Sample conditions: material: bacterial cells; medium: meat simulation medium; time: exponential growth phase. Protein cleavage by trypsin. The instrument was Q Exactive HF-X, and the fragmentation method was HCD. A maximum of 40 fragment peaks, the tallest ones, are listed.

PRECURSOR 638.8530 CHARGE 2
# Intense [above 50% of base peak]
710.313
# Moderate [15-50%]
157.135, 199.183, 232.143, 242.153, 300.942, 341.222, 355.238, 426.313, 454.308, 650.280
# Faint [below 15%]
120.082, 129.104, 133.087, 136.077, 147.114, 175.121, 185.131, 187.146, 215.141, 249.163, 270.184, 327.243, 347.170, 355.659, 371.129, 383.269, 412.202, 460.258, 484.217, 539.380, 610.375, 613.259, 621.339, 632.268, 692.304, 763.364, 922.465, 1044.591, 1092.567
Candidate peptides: {"AIGLVIPELDGR + an aluminium ion in place of three protons (+23.958 Da) (site open)": "probable, 90%"}
Precursor neutral mass: 1275.691 Da
What each peak is:
mz,ion
157.14,a2
175.12,y1
185.13,b2
232.14,y2
242.15,b3
270.18,internal GLV
327.24,a4
347.17,y3
355.24,b4
355.66,y6++
383.27,internal IGLV
412.20,y7++
426.31,a5
454.31,b5
460.26,y4
613.26,y5
692.30,y6-H2O
710.31,y6
922.47,y8
1092.57,y10